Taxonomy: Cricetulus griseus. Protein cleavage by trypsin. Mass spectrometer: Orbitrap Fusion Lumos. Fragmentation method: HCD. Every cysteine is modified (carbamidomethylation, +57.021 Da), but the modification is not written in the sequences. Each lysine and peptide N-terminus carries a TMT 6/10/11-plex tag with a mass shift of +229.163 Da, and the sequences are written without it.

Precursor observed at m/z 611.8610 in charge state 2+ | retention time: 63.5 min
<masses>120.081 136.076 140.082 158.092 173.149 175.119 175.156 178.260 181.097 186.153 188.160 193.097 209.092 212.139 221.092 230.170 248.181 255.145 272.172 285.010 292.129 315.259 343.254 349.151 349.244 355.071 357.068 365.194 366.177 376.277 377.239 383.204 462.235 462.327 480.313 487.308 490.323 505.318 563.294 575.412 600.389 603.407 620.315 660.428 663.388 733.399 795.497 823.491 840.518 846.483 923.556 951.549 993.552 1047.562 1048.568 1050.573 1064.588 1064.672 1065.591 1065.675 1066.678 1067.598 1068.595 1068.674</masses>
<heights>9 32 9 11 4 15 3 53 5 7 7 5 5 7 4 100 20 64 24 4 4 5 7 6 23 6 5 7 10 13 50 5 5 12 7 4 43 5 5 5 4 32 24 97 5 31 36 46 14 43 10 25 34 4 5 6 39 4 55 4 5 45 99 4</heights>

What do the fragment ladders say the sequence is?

Precursor m/z 611.8610 at 2+ works out to 1221.707 Da neutral mass.

Start at 19.018 (water plus a proton) and follow the y series from the C-terminus:
y1 175.119: +156.101 = R
y2 272.172: +97.053 = P
y4 563.294: +291.122 = perhaps Q + Y (order unknown)
y5 620.315: +57.021 = G
y6 733.399: +113.084 = L/I
y7 846.483: +113.084 = L/I
Last y -> MH+ (whole peptide): 376.23 = F with the terminal +229.16

From the N-terminus, the b series, with one proton (1.007) as its origin:
b1 377.239: +376.232 = F with the terminal +229.16
b2 490.323: +113.084 = L/I
b3 603.407: +113.084 = L/I
b4 660.428: +57.021 = G
b5 823.491: +163.063 = Y
b6 951.549: +128.058 = Q
Step from the final b ion to the whole peptide (MH+ - H2O): 253.16 = perhaps P + R (order unknown)

Matched peptide: FLLGYQPR. Calculated mass: 1221.707 Da. Note that the steps do not separate L from I.

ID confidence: secure, 99%
What each peak is: 175.119 = y1, 272.172 = y2, 563.294 = y4, 620.315 = y5, 733.399 = y6, 846.483 = y7, 377.239 = b1, 490.323 = b2, 603.407 = b3, 660.428 = b4, 823.491 = b5, 951.549 = b6, 158.092 = y1-NH3, 255.145 = y2-NH3, 383.204 = y3-NH3, 349.244 = a1, 462.327 = a2, 575.412 = a3, 795.497 = a5, 923.556 = a6, 193.097 = internal-GY-CO, 221.092 = internal-GY, 292.129 = internal-YQ, 349.151 = internal-GYQ, 462.235 = internal-LGYQ, 120.081 = Imm-F, 136.076 = Imm-Y, 230.170 = tag ion